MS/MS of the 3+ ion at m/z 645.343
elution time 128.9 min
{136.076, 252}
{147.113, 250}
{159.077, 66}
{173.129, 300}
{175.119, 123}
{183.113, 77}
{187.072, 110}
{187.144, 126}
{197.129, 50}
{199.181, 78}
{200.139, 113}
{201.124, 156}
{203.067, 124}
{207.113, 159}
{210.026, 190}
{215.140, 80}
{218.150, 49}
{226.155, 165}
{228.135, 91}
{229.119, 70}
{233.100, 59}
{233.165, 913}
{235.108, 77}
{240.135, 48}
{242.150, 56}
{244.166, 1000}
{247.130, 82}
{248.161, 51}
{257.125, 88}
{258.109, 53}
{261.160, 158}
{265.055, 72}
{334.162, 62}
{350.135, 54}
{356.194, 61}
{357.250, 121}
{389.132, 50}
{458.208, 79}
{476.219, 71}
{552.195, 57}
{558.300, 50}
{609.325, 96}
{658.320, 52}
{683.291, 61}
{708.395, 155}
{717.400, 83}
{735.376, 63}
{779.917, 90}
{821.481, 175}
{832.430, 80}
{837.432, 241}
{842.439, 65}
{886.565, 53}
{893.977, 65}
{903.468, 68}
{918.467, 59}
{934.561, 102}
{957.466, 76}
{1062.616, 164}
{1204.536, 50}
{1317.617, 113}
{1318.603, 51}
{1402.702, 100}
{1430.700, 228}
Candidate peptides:
* FLDGDRLTLADC[Carbamidomethyl]SLLPK (99%)
Molecular formula: C85H140N22O27S
Monoisotopic mass: 1932.9979 Da
Bonds covered: 10 of 16
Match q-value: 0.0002
Protein's organism: Homo sapiens
Order taken from the database: G4-T8, C12-L14
Fragment matches: y1 +K 147.11 | y2 +P 244.17 | y3 +L 357.25 | y6 +C[Carbamidomethyl]SL 717.40 | y7 +D 832.43 | y8 +A 903.47 | y14^2 779.92 | y15^2 +D 837.43 | y16^2 +L 893.98 | b2 +FL 261.16 | b8 918.47 | y2-H2O 226.16 | a2 233.17
Further peaks fit a co-eluting peptide: GAVGALLVYDIAK (2+, m/z 645.38): y2 218.15 | b3 228.14 | b5 356.19 | y5 609.33 | y6 708.40 | y7 821.48 | y8 934.56 | y10 1062.62

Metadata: Source species: Homo sapiens. Experimental condition: material: reconstructed human epidermis; treatment: phthalic anhydride (13C). Proteolytic enzyme: trypsin. Spectrometer: Q Exactive HF.